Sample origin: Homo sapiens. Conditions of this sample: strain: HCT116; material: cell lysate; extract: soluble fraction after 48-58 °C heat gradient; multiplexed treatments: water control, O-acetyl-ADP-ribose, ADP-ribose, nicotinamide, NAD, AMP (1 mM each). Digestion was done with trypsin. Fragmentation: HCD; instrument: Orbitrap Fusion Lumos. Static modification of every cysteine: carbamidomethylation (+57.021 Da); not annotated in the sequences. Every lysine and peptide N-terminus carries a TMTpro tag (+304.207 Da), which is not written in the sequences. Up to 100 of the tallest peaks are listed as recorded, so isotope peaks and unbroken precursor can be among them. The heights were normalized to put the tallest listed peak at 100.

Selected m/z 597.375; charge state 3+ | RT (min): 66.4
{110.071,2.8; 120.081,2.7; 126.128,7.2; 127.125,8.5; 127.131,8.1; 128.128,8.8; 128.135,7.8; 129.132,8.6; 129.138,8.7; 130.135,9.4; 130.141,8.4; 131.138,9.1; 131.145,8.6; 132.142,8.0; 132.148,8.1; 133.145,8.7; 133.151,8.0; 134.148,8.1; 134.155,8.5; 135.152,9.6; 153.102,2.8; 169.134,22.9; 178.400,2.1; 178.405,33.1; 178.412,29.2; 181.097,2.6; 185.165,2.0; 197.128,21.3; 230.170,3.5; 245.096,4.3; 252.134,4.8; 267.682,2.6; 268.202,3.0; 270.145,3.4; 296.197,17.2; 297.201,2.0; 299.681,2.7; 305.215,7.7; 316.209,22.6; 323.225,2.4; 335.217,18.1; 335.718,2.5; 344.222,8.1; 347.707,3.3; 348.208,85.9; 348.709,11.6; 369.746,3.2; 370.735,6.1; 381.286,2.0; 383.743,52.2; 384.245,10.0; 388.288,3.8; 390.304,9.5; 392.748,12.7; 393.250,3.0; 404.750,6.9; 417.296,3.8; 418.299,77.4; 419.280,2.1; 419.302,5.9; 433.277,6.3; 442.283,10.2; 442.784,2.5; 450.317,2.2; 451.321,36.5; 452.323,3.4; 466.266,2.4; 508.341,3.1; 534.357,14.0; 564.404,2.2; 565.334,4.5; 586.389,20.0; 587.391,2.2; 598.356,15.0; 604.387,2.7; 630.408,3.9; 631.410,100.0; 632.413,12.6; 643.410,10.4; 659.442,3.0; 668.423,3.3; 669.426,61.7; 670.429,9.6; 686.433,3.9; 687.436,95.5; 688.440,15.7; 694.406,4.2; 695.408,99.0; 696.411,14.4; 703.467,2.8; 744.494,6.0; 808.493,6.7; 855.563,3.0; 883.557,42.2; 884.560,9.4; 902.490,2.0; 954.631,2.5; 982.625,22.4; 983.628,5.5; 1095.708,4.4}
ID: IPATPVVIPM[Oxidation]K, high
Mods: oxidation on M10
Molecular formula: C71[13C]14H146N14[15N]4O20S
Bonds covered: 8 of 10
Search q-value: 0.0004
Protein match: Mediator of DNA damage checkpoint protein 1 (MDC1, Q14676)
Location: 338-348
Observed mass: 1789.103 Da
Annotated peaks:
  451.321 y1 +K
  299.681 y2^2+ +M[Oxidation]
  695.408 y3 +P
  348.208 y3^2+
  808.493 y4 +I
  404.750 y4^2+
  418.299 b1 +I
  586.389 b3 +PA
  687.436 b4 +T
  883.557 b6 +PV
  982.625 b7 +V
  1095.708 b8 +I
  534.357 y2-CH4SO
  267.682 y2-CH4SO^2+
  631.410 y3-CH4SO
  316.209 y3-CH4SO^2+
  744.494 y4-CH4SO
  669.426 b4-H2O
  390.304 a1
  659.442 a4
  855.563 a6
  954.631 a7
  169.134 internal PV-CO
  197.128 internal PV
  245.096 internal PM[Oxidation]
  252.134 internal PAT-H2O
  270.145 internal PAT
  296.197 internal PVV
  466.266 internal PATPV
  565.334 internal PATPVV
  305.215 tag ion
  126.128 reporter
  127.125 reporter
  127.131 reporter
  128.128 reporter
  128.135 reporter
  129.132 reporter
  129.138 reporter
  130.135 reporter
  130.141 reporter
  131.138 reporter
  131.145 reporter
  132.142 reporter
  132.148 reporter
  133.145 reporter
  133.151 reporter
  134.148 reporter
  134.155 reporter
  135.152 reporter
  297.201 internal PVV isotope
  348.709 y3^2+ isotope
  419.302 b1 isotope
  452.323 y1 isotope
  587.391 b3 isotope
  632.413 y3-CH4SO isotope
  670.429 b4-H2O isotope
  688.440 b4 isotope
  696.411 y3 isotope
  884.560 b6 isotope
  983.628 b7 isotope